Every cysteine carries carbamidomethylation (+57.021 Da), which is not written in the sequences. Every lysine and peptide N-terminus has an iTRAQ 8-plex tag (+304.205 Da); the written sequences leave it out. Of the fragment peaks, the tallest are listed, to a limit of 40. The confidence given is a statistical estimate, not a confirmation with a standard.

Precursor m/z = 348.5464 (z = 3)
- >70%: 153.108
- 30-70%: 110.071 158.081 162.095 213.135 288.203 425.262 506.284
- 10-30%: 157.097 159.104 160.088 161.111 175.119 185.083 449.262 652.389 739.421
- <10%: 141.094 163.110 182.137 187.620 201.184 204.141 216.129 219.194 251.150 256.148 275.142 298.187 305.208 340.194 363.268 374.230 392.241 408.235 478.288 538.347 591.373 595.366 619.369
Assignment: SGGIHLR
Chance of being right: 99%
PTMs: only the fixed ones | Matched intensity: 50% | Cleavages seen: 6 of 6 | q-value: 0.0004 | Organism: Phaeodactylum tricornutum | Order not shown by the fragments: none
Ion assignments:
* 110.071 = imm. H
* 175.119 = y1+
* 213.135 = y3++
* 251.150 = IH internal
* 288.203 = y2+
* 298.187 = y5++
* 392.241 = b1+
* 408.235 = y3-NH3+
* 425.262 = y3+
* 449.262 = b2+
* 478.288 = a3+
* 506.284 = b3+
* 538.347 = y4+
* 591.373 = a4+
* 595.366 = y5+
* 619.369 = b4+
* 652.389 = y6+

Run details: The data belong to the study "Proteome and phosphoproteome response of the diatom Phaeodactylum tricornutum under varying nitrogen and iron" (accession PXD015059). Sample: Phaeodactylum tricornutum. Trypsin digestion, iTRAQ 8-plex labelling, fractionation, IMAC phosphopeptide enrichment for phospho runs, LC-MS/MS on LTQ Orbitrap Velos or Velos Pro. Recorded for this sample: material: cells. Proteolysis: trypsin. Spectra from LTQ Orbitrap Velos.